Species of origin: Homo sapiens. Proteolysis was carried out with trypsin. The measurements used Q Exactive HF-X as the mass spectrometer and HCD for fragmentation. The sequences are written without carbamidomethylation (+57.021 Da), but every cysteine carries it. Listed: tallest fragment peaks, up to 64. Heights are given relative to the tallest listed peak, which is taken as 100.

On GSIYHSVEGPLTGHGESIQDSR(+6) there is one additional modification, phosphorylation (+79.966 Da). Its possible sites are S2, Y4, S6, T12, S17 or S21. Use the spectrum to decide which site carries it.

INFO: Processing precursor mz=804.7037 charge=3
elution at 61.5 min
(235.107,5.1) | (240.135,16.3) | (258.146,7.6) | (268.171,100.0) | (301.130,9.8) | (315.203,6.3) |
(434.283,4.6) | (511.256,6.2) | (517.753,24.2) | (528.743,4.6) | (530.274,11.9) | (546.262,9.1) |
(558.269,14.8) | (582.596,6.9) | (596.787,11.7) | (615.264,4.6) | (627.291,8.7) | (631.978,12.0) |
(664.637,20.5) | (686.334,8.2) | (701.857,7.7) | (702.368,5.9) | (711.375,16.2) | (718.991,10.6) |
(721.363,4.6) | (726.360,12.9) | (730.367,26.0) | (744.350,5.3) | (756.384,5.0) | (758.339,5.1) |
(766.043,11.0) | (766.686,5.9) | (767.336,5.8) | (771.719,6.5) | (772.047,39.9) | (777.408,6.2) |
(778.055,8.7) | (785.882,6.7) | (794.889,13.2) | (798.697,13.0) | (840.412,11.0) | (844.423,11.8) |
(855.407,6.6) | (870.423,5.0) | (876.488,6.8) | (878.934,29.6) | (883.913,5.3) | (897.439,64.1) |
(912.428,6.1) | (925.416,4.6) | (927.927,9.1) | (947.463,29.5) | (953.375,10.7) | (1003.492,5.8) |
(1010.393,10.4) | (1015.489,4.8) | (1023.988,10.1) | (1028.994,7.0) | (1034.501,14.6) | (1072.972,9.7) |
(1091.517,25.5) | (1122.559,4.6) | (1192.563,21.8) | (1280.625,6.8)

S6 carries the modification: GSIYHS(ph)VEGPLTGHGESIQDSR(+6). With the modification on S6 there is a fit to b5 at 558.269 and y17++ at 927.927; with it on Y4 there is not. Looking at b3 at 258.146, b5 at 558.269 and y17++ at 927.927, the match is with S6, not with S2. The ions y14++ at 730.367, y15++ at 794.889 and y11 at 1192.563 fit S6 and not T12.

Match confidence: 99%
Peak annotations: y2 268.17, y8 897.44, prec-H3PO4+++ 772.05, y17-H3PO4++ 878.93, y18-H3PO4++ 947.46, y14++ 730.37, y10 1091.52, y9++ 517.75, y11 1192.56, b3-H2O 240.14, y6 711.38, b5 558.27, y9 1034.50, y15++ 794.89, prec-H2O+++ 798.70, b7-H3PO4 726.36, a5 530.27, y16++ 844.42, y11++ 596.79, y7 840.41, b8 953.38, y19+++ 718.99, b9 1010.39, b20-H3PO4++ 1023.99, internal-YH 301.13, b20++ 1072.97, y10++ 546.26, y17++ 927.93, b6-H3PO4 627.29, y13++ 701.86, b3 258.15, y19-H3PO4++ 1028.99, b13-H3PO4 1280.63, y15-H2O++ 785.88, b8-H3PO4 855.41, y4 511.26, b9-H3PO4 912.43, b14++ 758.34, b11-H3PO4 1122.56, y14-H2O++ 721.36